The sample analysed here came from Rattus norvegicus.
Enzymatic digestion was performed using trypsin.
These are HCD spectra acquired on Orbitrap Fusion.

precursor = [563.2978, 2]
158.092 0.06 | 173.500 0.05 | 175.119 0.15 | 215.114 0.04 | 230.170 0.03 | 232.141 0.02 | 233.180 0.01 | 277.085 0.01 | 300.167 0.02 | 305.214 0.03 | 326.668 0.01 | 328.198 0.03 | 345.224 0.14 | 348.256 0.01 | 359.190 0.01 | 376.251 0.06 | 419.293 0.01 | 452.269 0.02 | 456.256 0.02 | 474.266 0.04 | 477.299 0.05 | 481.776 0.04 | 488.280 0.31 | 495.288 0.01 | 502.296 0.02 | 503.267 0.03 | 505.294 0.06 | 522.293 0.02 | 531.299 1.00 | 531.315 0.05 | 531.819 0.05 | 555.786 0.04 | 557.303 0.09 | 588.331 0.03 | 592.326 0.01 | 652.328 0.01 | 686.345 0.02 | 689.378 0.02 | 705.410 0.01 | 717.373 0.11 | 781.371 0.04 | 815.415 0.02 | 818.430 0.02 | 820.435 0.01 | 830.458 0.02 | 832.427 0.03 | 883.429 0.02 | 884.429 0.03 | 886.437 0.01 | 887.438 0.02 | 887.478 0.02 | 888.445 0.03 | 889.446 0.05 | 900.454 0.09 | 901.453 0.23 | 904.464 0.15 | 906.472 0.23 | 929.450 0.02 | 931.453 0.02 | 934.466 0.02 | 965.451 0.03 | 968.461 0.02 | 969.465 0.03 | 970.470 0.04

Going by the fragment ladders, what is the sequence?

Since the precursor at m/z 563.2978 has charge 2+, its neutral mass is 1124.581 Da.

Take water plus a proton (19.018) as the start and read the y series from the C-terminus:
y1 175.119: +156.101 = R
y2 232.141: +57.022 = G
y3 345.224: +113.083 = L/I
y4 474.266: +129.042 = E
MH+ minus the last y ion: 651.32 = a gap that this step does not resolve

The b-ion series, read from the N-terminus, with a start of 1.007 (one proton):
b1 376.251: +375.244 = A with the terminal +304.21
b2 505.294: +129.043 = E
b3 652.328: +147.034 = M(+15.99)
b4 781.371: +129.043 = E
From the final b ion to the whole peptide (MH+ minus water): 326.21 = a gap that this step does not resolve

Answer: the peptide is [TMTpro]-AEM[Oxidation]EIGR, with calculated mass 1124.582 Da. The ladders do not distinguish L from I.

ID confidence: very likely
Lower-ranked matches: [TMTpro]-AEM[Oxidation]ELGR, long shot
Marked peaks (best match):
158.09: y1-NH3+
175.12: y1+
215.11: y2-NH3+
232.14: y2+
305.21: tag ion
328.20: y3-NH3+
345.22: y3+
348.26: a1+
376.25: b1+
456.26: y4-H2O+
474.27: y4+
477.30: a2+
505.29: b2+
531.30: precursor-CH4SO++
557.30: y5-CH4SO+
588.33: b3-CH4SO+
652.33: b3+
686.35: y6-CH4SO+
717.37: b4-CH4SO+
781.37: b4+
830.46: b5-CH4SO+
887.48: b6-CH4SO+